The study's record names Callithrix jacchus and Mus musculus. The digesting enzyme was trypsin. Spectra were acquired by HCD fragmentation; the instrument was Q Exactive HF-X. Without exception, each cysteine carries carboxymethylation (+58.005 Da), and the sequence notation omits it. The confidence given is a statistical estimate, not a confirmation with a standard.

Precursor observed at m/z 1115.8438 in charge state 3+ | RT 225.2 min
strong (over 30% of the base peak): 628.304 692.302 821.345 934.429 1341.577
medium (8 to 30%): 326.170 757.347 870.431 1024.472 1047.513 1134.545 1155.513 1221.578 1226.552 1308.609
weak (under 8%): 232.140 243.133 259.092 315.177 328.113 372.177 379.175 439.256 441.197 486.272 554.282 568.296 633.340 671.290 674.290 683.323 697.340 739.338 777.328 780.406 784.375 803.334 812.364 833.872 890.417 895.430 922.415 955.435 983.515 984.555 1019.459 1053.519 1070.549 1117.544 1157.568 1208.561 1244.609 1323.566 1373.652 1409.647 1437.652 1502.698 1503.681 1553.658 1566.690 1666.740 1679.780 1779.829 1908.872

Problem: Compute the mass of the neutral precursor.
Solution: 3344.510 Da, calculated as (m/z − 1.00728) × 3.

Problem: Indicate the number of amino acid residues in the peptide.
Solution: Length: 29 residues.

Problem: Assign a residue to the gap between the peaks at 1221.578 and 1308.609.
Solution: Observed 87.031, residue mass 87.032, matched to serine (S).

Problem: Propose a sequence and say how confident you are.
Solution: KTQQFFDEMADPDLLEESSSLLEPSEM(+15.99)GR (0.99)

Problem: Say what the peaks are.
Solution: 232.140 y2, 243.133 int(LE), 259.092 int(EE), 315.177 y3-CH4SO, 326.170 int(PDL), 328.113 int(DPD), 372.177 int(LEE), 379.175 y3, 439.256 int(PDLL), 441.197 int(DPDL), 568.296 int(PDLLE), 628.304 y6-CH4SO, 633.340 b5, 671.290 b11++, 674.290 y6-H2O, 692.302 y6, 697.340 int(PDLLEE), 757.347 y7-CH4SO, 777.328 b13++, 780.406 b6, 803.334 y7-H2O, 821.345 y7, 833.872 b14++, 870.431 y8-CH4SO, 890.417 b15++, 895.430 b7, 934.429 y8, 983.515 y9-CH4SO, 1019.459 b17++, 1024.472 b8, 1047.513 y9, 1070.549 y10-CH4SO, 1134.545 y10, 1155.513 b9, 1221.578 y11, 1226.552 b10, 1244.609 y12-CH4SO, 1308.609 y12, 1323.566 b11-H2O, 1341.577 b11, 1373.652 y13-CH4SO, 1437.652 y13, 1502.698 y14-CH4SO, 1553.658 b13, 1566.690 y14, 1666.740 b14, 1679.780 y15, 1779.829 b15, 1908.872 b16

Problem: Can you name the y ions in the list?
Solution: y2, y3, y6, y7, y8, y9, y10, y11, y12, y13, y14 and y15.

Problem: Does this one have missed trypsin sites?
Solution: Yes, 1; the enzyme did not cut after K1.

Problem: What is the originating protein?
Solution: V-type proton ATPase subunit a (ATP6V0A1, U3DNG8, Callithrix jacchus), residues 134 to 162.